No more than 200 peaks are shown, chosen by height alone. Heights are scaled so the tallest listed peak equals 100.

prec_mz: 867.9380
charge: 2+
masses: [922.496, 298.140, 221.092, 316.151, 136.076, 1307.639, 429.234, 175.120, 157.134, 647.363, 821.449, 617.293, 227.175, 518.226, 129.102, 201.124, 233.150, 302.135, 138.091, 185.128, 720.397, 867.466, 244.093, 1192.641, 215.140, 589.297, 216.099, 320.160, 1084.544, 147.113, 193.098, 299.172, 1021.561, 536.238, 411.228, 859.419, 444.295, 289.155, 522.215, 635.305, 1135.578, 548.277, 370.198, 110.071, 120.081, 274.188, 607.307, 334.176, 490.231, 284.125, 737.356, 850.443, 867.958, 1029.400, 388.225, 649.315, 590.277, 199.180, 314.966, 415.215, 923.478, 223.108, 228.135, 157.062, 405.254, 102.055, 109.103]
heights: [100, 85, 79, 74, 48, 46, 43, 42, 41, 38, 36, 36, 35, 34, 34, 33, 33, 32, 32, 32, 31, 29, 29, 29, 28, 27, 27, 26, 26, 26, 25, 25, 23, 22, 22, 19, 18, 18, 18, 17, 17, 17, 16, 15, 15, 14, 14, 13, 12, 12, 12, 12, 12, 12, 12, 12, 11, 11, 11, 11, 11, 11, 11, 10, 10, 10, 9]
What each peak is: [(175.12, "y1 +R"), (274.19, "y2 +V"), (444.30, "y4 +AV"), (720.40, "y6 +FE"), (821.45, "y7 +T"), (922.50, "y8 +T"), (1021.56, "y9 +V"), (1192.64, "y11 +GN"), (1307.64, "y12 +D"), (185.13, "b2 +AI"), (299.17, "b3 +N"), (157.13, "a2"), (859.42, "parent-NH3^2+"), (102.06, "imm. E"), (120.08, "imm. F")]
Proposed sequence: AINEDGNVTTFEAVVR, 99%
Elemental formula: C74H119N21O27; Calculated monoisotopic mass: 1733.8584 Da; Share of listed intensity explained: 27%; Cleavages seen: 11 of 15; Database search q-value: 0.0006; Protein's organism: Bacillus subtilis; Neutral mass: 1733.861 Da

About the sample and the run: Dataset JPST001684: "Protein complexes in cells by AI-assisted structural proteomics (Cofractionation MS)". The specimen is from Bacillus subtilis subsp. subtilis str. 168. Conditions of this sample: strain: 168. For digestion, trypsin was used. Acquisition was done on Q Exactive.